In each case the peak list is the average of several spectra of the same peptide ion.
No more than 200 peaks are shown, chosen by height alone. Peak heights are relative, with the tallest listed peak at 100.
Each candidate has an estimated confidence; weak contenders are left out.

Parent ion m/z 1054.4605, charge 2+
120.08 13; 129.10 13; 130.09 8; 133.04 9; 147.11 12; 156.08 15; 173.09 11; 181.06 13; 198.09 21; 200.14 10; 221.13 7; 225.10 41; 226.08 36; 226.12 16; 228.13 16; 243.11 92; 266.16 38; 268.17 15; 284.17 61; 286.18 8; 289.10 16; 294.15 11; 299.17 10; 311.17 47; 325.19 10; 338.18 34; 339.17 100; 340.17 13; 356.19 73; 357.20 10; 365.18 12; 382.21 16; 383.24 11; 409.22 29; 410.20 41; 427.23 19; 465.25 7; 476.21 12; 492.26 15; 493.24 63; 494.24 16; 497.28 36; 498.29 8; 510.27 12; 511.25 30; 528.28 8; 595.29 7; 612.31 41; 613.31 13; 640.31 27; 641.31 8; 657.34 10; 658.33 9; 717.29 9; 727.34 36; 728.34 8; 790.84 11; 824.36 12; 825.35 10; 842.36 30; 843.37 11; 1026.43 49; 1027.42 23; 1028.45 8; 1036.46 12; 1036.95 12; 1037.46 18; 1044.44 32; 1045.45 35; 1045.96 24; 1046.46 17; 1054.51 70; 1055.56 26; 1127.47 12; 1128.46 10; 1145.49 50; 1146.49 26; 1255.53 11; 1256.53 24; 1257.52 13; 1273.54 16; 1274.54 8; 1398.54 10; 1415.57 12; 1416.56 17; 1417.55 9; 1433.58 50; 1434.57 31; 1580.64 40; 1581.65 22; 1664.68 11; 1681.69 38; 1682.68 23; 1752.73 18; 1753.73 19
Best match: QNLATFC[Carbamidomethyl]QTW[Oxidation]DDDNVHK, probability 0.99
Elemental formula: C89H130N26O32S | Theoretical neutral mass: 2106.9065 Da
Ions assigned: 339.17 [b3-NH3] | 243.11 [b2] | 356.19 [b3] | 284.17 [y2] | 1145.49 [y9] | 1433.58 [y11] | 1026.43 [y8-H2O] | 612.31 [y5] | 225.10 [b2-H2O] | 410.20 [b4-NH3] | 1580.64 [y12] | 266.16 [y2-H2O] | 1681.69 [y13] | 226.08 [b2-NH3] | 727.34 [y6] | 497.28 [y4] | 1045.45 [parent-H2O++] | 338.18 [b3-H2O] | 1044.44 [y8] | 1434.57 [y11 isotope] | 511.25 [b5-NH3] | 842.36 [y7] | 409.22 [b4-H2O] | 1146.49 [y9 isotope] | 1256.53 [y10-NH3] | 1045.96 [parent-H2O++ isotope] | 1027.42 [y8-H2O isotope] | 1682.68 [y13 isotope] | 1581.65 [y12 isotope] | 427.23 [b4] | 1753.73 [y14 isotope] | 1752.73 [y14] | 1416.56 [y11-NH3] | 1046.46 [parent-H2O++ 2nd isotope] | 228.13 [NL internal] | 1273.54 [y10] | 289.10 [C[Carbamidomethyl]Q internal] | 268.17 [LAT-H2O internal] | 129.10 [y1-H2O] | 1257.52 [y10-NH3 isotope] | 120.08 [imm(F)] | 613.31 [y5 isotope] | 340.17 [b3-NH3 isotope] | 1127.47 [y9-H2O] | 510.27 [b5-H2O] | 147.11 [y1] | 824.36 [y7-H2O] | 1415.57 [y11-H2O] | 383.24 [y3] | 843.37 [y7 isotope] | 173.09 [AT internal] | 1255.53 [y10-H2O] | 357.20 [b3 isotope] | 1128.46 [y9-NH3] | 299.17 [NLA internal] | 657.34 [b6-H2O] | 825.35 [y7-H2O isotope] | 200.14 [NL-CO internal] | 1417.55 [y11-NH3 isotope] | 658.33 [b6-NH3] | 717.29 [y11++] | 133.04 [imm(C(cam))] | 1274.54 [y10 isotope] | 498.29 [y4 isotope] | 728.34 [y6 isotope] | 286.18 [LAT internal] | 528.28 [b5] | 130.09 [y1-NH3] | 595.29 [y5-NH3]

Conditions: The sample was taken from Escherichia coli. Fragmentation method: HCD.